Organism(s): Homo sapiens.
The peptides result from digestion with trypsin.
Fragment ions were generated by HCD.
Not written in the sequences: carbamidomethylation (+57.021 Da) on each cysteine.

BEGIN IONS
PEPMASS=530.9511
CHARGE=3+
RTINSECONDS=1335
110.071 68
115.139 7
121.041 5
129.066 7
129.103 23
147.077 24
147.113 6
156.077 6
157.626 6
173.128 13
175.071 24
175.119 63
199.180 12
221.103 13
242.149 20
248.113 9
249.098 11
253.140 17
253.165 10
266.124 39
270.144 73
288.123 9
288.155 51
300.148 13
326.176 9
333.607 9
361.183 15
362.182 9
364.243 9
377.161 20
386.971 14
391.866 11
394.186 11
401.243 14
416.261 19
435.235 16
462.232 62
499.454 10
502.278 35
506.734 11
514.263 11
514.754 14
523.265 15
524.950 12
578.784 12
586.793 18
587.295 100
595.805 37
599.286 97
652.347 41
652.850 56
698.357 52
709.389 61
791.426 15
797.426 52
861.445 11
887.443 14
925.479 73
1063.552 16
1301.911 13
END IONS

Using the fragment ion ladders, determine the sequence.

Precursor record: m/z 530.9511 | charge 3+ | neutral mass 1589.831 Da.

y series read C-terminus first; origin at water plus a proton (19.018):
y1 175.119: +156.101 = R
y 361.183: +186.064 = a gap, perhaps W, or A + D, or E + G
y 462.232: +101.049 = T
y 599.286: +137.054 = H
y 698.357: +99.071 = V
y 797.426: +99.069 = V
y 925.479: +128.053 = Q
MH+ - last y ion: 665.36 = unidentified residues

b ladder, read from the N-terminal end, beginning with a proton (1.007):
b2 175.071: +174.064 = perhaps S + S
b3 288.155: +113.084 = L/I
b4 401.243: +113.088 = L/I

Joining the ladders at b 401.243 and y 925.479: 265.12 = a gap, perhaps H + Q

What the steps support is [gap 174.064]LL[gap 265.12]QVVHT[gap 186.064]R; they leave the rest open. L is written for L/I.

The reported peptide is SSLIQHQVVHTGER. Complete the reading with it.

Gap 174.064 -> SS (174.064)
Gap 265.12 -> QH (265.117)
Gap 186.064 -> GE (186.064)
Peptide mass: 1589.827 Da (calculated).

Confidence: 99%
Annotation:
  175.119 y1
  361.183 y3
  462.232 y4
  599.286 y5
  300.148 y5(2+)
  698.357 y6
  797.426 y7
  925.479 y8
  595.805 y10(2+)
  652.347 y11(2+)
  435.235 y11(3+)
  175.071 b2
  288.155 b3
  401.243 b4
  523.265 y9-NH3(2+)
  586.793 y10-H2O(2+)
  587.295 y10-NH3(2+)
  270.144 b3-H2O
  147.077 a2
  524.950 prec-H2O(3+)
  242.149 internal IQ
  266.124 internal QH
  394.186 internal QHQ
  110.071 Imm-H
  652.850 y11(2+) iso1